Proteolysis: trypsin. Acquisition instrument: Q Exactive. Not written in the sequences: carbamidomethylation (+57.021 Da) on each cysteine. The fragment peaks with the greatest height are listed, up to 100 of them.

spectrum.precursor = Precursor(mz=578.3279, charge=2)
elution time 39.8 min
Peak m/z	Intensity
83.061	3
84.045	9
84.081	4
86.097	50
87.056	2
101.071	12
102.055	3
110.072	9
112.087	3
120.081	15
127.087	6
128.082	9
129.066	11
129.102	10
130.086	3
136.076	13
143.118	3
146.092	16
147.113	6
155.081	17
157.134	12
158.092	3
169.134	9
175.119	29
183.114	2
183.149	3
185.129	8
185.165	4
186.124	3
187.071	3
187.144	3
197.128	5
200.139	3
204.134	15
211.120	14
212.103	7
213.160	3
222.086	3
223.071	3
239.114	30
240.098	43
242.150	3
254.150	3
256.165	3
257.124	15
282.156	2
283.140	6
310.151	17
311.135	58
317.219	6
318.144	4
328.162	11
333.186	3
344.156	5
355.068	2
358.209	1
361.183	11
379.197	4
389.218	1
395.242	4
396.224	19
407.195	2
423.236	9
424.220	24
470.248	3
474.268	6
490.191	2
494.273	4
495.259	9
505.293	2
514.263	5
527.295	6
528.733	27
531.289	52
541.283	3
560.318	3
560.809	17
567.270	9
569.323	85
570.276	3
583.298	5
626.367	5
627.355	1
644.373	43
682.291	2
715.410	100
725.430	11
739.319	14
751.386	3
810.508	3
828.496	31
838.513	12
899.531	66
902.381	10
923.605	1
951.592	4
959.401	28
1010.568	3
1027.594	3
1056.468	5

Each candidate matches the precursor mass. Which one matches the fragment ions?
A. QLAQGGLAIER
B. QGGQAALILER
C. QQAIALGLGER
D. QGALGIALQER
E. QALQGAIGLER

C (QQAIALGLGER). Matched b and y ions by option: 5 for A, 2 for B, 12 for C, 4 for D and 5 for E.

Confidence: 99%
Annotation:
* 84.045 = immonium E-H2O
* 86.097 = immonium L/I
* 101.071 = a1
* 102.055 = immonium E
* 112.087 = immonium R-NH3
* 157.134 = internal AI-CO
* 158.092 = y1-NH3
* 175.119 = y1
* 185.129 = internal AI
* 187.071 = internal GE
* 239.114 = b2-H2O
* 240.098 = b2-NH3
* 242.150 = internal ALG
* 256.165 = internal AIA
* 257.124 = b2
* 310.151 = b3-H2O
* 311.135 = b3-NH3
* 328.162 = b3
* 344.156 = y3-NH3
* 358.209 = y7^2
* 361.183 = y3
* 423.236 = b4-H2O
* 424.220 = b4-NH3
* 474.268 = y4
* 494.273 = b5-H2O
* 495.259 = b5-NH3
* 505.293 = y10-H2O^2
* 514.263 = y5-NH3
* 531.289 = y5
* 569.323 = precursor-H2O^2
* 626.367 = y6-H2O
* 644.373 = y6
* 715.410 = y7
* 828.496 = y8
* 899.531 = y9
* 1010.568 = y10-NH3
* 1027.594 = y10